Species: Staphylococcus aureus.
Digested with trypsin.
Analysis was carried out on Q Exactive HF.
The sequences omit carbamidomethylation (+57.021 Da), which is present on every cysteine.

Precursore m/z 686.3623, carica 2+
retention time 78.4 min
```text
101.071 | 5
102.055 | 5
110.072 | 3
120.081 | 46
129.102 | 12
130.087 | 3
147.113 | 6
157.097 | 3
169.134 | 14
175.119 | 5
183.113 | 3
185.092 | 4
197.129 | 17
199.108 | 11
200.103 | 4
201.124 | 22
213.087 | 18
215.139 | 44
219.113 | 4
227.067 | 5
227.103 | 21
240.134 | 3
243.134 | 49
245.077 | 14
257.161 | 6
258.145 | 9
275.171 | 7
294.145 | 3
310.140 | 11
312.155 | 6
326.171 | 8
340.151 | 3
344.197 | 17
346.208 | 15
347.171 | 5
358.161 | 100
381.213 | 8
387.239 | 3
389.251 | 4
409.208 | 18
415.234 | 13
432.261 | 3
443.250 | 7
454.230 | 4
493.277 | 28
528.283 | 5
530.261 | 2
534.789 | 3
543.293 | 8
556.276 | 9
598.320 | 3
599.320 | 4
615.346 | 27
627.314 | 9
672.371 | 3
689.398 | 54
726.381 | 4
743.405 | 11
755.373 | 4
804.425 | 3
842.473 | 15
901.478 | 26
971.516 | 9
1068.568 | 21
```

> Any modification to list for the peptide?
No, none to report.

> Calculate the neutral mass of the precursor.
Take the m/z, subtract 1.00728, multiply what remains by 2, and you get 1370.710 Da.

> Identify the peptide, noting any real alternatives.
IEDIPDPVFAQK (confidence 99%)

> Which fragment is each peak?
101.071 (Imm-Q), 102.055 (Imm-E), 120.081 (Imm-F), 129.102 (y1-18), 130.087 (y1-17), 147.113 (y1), 169.134 (internal-PV-28), 185.092 (internal-PD-28), 197.129 (internal-PV), 200.103 (internal-AQ), 213.087 (internal-PD), 215.139 (a2), 219.113 (internal-FA), 227.067 (internal-ED-18), 243.134 (b2), 245.077 (internal-ED), 257.161 (y2-18), 258.145 (y2-17), 275.171 (y2), 310.140 (internal-PDP), 312.155 (internal-DPV), 326.171 (internal-DIP), 340.151 (b3-18), 344.197 (internal-PVF), 346.208 (y3), 347.171 (internal-FAQ), 358.161 (b3), 409.208 (internal-PDPV), 415.234 (internal-PVFA), 493.277 (y4), 543.293 (internal-PVFAQ), 556.276 (internal-PDPVF), 627.314 (internal-PDPVFA), 672.371 (y6-17), 689.398 (y6), 804.425 (y7), 901.478 (y8)